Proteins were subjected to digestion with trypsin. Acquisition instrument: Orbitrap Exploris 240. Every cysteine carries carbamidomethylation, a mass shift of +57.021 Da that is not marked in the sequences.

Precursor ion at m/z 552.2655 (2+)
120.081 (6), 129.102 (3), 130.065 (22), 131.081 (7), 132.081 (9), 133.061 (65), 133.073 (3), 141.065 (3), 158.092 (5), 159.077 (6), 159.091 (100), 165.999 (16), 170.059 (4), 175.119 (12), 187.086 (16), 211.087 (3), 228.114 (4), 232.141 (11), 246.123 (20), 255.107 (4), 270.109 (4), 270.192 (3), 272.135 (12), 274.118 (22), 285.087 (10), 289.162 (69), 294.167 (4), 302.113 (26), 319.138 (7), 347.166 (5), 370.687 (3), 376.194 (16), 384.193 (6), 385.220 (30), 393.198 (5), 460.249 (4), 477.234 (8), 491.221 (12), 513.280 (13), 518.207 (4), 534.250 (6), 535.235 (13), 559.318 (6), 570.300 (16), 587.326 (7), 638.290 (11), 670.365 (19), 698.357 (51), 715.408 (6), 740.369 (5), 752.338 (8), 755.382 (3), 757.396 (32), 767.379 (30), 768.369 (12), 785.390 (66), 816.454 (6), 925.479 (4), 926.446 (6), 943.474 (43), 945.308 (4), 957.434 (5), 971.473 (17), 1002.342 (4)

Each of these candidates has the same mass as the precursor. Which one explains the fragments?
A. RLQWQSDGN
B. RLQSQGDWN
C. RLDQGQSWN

C - RLDQGQSWN.

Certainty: 99%
Peaks accounted for:
y1 133.061
immonium W 159.091
int. SW-CO 246.123
b2 270.192
int. SW 274.118
y2-NH3 302.113
y2 319.138
b7-H2O++ 384.193
b3 385.220
b7++ 393.198
b8-H2O++ 477.234
b4 513.280
b5 570.300
a6 670.365
b6 698.357
a7 757.396
b7-H2O 767.379
b7-NH3 768.369
b7 785.390
a8 943.474
b8 971.473